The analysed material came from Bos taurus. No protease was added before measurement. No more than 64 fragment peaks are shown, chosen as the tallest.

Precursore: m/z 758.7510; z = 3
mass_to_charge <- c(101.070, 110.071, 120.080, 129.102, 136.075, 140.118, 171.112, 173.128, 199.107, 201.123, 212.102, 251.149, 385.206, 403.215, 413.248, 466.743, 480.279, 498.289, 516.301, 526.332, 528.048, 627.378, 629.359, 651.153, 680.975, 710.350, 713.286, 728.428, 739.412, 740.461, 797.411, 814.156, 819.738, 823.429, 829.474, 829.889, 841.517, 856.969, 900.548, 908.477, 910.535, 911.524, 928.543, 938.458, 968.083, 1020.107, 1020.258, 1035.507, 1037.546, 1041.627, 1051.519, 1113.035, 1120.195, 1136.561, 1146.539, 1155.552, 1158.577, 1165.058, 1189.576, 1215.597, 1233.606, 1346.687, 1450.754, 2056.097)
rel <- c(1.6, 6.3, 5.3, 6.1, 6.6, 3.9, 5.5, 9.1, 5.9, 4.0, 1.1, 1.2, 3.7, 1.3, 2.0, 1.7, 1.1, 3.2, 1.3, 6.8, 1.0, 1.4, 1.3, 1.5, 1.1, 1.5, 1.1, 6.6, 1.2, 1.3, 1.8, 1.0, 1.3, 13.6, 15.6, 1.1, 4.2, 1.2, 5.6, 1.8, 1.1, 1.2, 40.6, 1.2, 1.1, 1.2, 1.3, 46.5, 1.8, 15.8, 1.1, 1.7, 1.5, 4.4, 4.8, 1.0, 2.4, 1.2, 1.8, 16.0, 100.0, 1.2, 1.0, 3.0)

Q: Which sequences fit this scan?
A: SITTIKGQVIPTPDIRIDSYG [99%]

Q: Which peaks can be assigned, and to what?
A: 710.350 -> y6 | 823.429 -> y7 | 938.458 -> y8 | 1035.507 -> y9 | 1136.561 -> y10 | 1233.606 -> y11 | 1346.687 -> y12 | 201.123 -> b2 | 403.215 -> b4 | 516.301 -> b5 | 829.474 -> b8 | 928.543 -> b9 | 1041.627 -> b10 | 1215.597 -> y11-H2O | 2056.097 -> y19-H2O | 385.206 -> b4-H2O | 498.289 -> b5-H2O | 910.535 -> b9-H2O | 911.524 -> b9-NH3 | 173.128 -> a2 | 900.548 -> a9 | 171.112 -> int(PT-CO) | 199.107 -> int(PT) | 413.248 -> int(KGQV) | 101.070 -> imm(Q) | 136.075 -> imm(Y)

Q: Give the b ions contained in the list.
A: b2, b4, b5, b8, b9 and b10.

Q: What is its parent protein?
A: Sortilin-related receptor (SORL1, A0AAA9TD06), residues 1765 to 1785.

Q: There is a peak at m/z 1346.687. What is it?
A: The m/z 1346.687 peak is y12, meaning the last 12 residues (IPTPDIRIDSYG), charge 1+.

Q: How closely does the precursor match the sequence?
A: The theoretical m/z is 758.7495, which gives an error of +2.0 ppm.